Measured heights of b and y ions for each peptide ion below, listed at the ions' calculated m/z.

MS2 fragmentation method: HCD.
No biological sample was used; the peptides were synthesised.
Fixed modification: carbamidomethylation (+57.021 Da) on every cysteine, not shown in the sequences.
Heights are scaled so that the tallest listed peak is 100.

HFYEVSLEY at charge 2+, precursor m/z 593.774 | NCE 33
182.081 100 y1
285.135 60 b2
289.124 2 b4^2
311.124 7 y2
382.174 4 b6^2
448.198 20 b3
577.241 60 b4
676.309 47 b5
763.341 54 b6
876.425 23 b7
1005.468 17 b8

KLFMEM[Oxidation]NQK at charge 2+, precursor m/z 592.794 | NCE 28
147.113 10 y1
242.186 16 b2
275.171 4 y2
389.214 5 y3
455.712 3 b7^2
519.741 2 b8^2
520.295 6 b4
528.746 3 y8^2
536.250 6 y4
649.338 6 b5
665.292 18 y5
796.333 32 y6
910.416 6 b7
943.401 100 y7
1038.475 7 b8
1056.485 49 y8

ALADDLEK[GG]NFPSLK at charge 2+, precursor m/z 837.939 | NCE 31
147.113 26 y1
185.128 58 b2
256.166 12 b3
260.197 11 y2
347.229 15 y3
371.193 9 b4
444.282 100 y4
486.219 13 b5
591.350 26 y5
705.393 44 y6
710.359 13 y11^2
728.346 11 b7
745.878 24 y12^2
802.420 9 y13^2
947.531 47 y7
1076.573 38 y8
1084.527 10 b9
1189.658 26 y9
1231.595 15 b10
1304.684 15 y10
1419.711 11 y11
1490.749 22 y12

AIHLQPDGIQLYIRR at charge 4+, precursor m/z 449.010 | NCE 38
175.119 54 y1
185.128 4 b2
218.139 1 b4^2
282.169 1 b5^2
322.187 90 b3
331.220 2 y2
360.729 15 y5^2
410.903 2 y10^3
424.759 46 y6^2
435.271 26 b4
444.304 4 y3
481.301 9 y7^2
509.811 100 y8^2
563.330 18 b5
567.325 43 y9^2
607.367 16 y4
615.851 22 y10^2
720.452 5 y5
736.423 2 y12^2
848.510 4 y6